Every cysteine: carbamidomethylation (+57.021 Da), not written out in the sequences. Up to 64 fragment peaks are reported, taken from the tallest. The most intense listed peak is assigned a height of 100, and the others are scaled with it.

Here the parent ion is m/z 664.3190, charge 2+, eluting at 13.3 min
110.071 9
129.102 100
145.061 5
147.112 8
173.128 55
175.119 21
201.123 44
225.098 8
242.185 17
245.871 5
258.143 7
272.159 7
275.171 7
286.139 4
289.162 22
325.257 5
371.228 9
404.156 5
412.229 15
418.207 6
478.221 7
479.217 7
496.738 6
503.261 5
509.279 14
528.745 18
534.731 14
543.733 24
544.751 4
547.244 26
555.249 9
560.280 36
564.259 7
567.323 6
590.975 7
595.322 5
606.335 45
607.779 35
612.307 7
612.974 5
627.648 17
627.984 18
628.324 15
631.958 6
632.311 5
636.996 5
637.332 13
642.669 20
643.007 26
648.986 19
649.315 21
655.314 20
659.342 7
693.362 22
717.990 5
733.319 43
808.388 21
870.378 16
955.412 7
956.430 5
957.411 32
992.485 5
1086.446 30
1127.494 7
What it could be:
  LKESHWEENR: 90%
Modified residues: none
Elemental formula: C57H86N18O19
Calculated mass: 1326.6317 Da
Intensity explained: 33%
Bonds covered: 9 of 9
Species: Homo sapiens
Measured neutral mass: 1326.623 Da
Stretches of unproven order: none
Ion assignments: 110.07 [imm. H]; 175.12 [y1]; 242.19 [b2]; 289.16 [y2]; 371.23 [b3]; 418.21 [y3]; 479.22 [y7(2+)]; 534.73 [y8-H2O(2+)]; 543.73 [y8(2+)]; 547.24 [y4]; 567.32 [a5]; 595.32 [b5]; 607.78 [y9(2+)]; 655.31 [prec-H2O(2+)]; 733.32 [y5]; 870.38 [y6]; 957.41 [y7]; 1086.45 [y8]

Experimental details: The sample was taken from Homo sapiens. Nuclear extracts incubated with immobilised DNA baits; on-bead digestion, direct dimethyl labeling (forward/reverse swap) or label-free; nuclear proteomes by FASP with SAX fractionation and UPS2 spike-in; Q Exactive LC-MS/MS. Recorded for this sample: method: label-free. Proteins were digested with trypsin. Peptide fragmentation: HCD.